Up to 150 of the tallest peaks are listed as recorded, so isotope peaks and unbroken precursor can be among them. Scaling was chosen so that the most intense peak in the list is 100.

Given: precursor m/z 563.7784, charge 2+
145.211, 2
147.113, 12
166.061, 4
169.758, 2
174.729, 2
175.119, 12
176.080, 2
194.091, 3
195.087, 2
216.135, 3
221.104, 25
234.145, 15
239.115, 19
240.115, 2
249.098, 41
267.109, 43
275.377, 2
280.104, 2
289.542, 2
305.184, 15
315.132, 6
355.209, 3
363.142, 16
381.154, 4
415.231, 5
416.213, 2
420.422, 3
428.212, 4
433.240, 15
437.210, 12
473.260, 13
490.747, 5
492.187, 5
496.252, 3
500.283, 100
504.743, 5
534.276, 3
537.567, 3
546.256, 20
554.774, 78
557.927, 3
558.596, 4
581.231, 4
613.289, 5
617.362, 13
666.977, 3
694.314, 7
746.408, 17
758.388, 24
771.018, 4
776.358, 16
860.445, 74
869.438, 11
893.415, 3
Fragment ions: y1 +K (147.113); y2 +S (234.145); y3 +A (305.184); y4 +Q (433.240); y6 +AI (617.362); y7 +E (746.408); y8 +N (860.445); b2 +EH (267.109); b3 +N (381.154); b5 +EA (581.231); b6 +I (694.314); b8 +QA (893.415); y2-H2O (216.135); y4-H2O (415.231); y4-NH3 (416.213); y9-NH3 2+ (490.747); b2-H2O (249.098); b3-H2O (363.142); b4-H2O (492.187); a2 (239.115); precursor-H2O 2+ (554.774); internal NEA (315.132); internal NEAI (428.212)
Interpretation: EHNEAIQASK (0.99)
Molecular formula: C46H75N15O18
Calculated mass: 1125.5415 Da
Precursor error: +0.7 ppm
Share of listed intensity explained: 58%

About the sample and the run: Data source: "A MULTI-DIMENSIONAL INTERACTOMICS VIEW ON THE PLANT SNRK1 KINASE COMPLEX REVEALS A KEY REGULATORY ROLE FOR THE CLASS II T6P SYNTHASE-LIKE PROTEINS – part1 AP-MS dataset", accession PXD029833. In terms of species, the sample is from Arabidopsis thaliana. The proteins were cleaved with trypsin.